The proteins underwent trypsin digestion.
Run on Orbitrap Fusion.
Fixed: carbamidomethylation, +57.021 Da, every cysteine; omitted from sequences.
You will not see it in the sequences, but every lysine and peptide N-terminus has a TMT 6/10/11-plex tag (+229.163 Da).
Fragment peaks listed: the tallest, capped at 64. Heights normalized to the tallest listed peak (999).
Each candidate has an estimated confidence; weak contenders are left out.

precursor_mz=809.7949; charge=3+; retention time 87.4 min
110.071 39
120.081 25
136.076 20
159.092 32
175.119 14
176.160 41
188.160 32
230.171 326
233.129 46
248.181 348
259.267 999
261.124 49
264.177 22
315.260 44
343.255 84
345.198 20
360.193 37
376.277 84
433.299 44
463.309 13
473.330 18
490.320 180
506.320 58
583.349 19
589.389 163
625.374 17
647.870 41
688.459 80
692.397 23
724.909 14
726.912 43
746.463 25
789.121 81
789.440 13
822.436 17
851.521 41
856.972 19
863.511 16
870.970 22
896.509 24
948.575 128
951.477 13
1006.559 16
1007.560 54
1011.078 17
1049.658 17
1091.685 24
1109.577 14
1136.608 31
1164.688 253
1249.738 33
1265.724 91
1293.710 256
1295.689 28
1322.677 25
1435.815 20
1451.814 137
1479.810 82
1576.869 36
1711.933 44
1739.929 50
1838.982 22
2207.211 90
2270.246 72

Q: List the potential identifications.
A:
1. LYWKDEWPYVVGGK, probability 0.99

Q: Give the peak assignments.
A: imm. Y = 136.076, imm. W = 159.092, intact tag = 230.171, a(1) = 315.260, b(1) = 343.255, PYV internal = 360.193, y(1) = 376.277, y(2) = 433.299, y(3) = 490.320, b(2) = 506.320, y(4) = 589.389, y(5) = 688.459, b(3) = 692.397, YWKD internal = 822.436, y(6) = 851.521, y(7) = 948.575, b(4) = 1049.658, b(5) = 1164.688, a(7) = 1451.814, b(7) = 1479.810, b(8) = 1576.869, a(9) = 1711.933, b(9) = 1739.929, b(10) = 1838.982

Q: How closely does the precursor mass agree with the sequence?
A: Theoretical m/z = 809.7942, thus error = +0.9 ppm.

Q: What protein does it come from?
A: Beta-xylosidase (xynB, P94489), residues 294 to 307.

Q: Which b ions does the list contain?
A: b1, b2, b3, b4, b5, b7, b8, b9 and b10.